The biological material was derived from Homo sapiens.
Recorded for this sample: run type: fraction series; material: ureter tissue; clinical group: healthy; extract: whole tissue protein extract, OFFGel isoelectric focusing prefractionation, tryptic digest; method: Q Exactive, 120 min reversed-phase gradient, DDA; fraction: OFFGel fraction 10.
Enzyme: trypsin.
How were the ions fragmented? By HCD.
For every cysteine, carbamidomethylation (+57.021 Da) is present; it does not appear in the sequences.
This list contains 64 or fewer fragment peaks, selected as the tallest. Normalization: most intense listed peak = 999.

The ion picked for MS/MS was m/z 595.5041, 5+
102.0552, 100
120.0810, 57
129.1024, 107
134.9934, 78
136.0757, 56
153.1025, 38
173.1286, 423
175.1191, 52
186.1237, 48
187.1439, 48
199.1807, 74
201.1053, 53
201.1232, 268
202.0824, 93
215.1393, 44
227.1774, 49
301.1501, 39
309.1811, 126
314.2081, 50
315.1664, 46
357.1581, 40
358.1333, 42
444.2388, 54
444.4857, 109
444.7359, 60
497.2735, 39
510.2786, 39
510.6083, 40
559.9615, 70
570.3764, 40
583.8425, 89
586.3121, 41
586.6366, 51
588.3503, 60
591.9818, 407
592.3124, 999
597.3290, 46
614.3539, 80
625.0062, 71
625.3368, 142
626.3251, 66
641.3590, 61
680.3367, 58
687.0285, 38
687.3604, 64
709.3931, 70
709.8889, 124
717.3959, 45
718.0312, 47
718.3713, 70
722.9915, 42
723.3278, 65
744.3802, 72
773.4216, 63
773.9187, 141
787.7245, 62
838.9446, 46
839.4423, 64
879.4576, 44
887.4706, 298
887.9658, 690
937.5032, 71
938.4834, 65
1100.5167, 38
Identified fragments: {"102.0552": "immonium E", "173.1286": "a2", "175.1191": "y1", "186.1237": "int. KG", "199.1807": "int. LL-28", "201.1232": "b2", "202.0824": "int. SN", "227.1774": "int. LL", "301.1501": "int. SNV", "314.2081": "b3", "315.1664": "int. LSN", "497.2735": "b5-18", "559.9615": "y14(3+)", "570.3764": "y5", "583.8425": "y10(2+)", "592.3124": "y15(3+)", "597.3290": "b6-17", "614.3539": "b6", "625.3368": "y16(3+)", "641.3590": "y11(2+)", "687.0285": "y18(3+)", "687.3604": "y18(3+) 13C", "709.8889": "y12(2+)", "744.3802": "y20(3+)", "773.9187": "y13(2+)", "839.4423": "y14(2+)", "879.4576": "y15-17(2+)", "887.9658": "y15(2+)", "937.5032": "y16(2+)"}
Top candidate: SLLSNVEGDNAVPMQHN(deam)NRPTQPLKGR [likely] or SLLSNVEGDNAVPMQHNN(deam)RPTQPLKGR [unlikely] or SLLSNVEGDNAVPMQHNNRPTQ(deam)PLKGR [unlikely]
The peaks do not settle the modification site.
Protein match: Carbonic anhydrase 1 (CA1, P00915) | Position in protein: 229-255 | Measured neutral mass: 2972.484 Da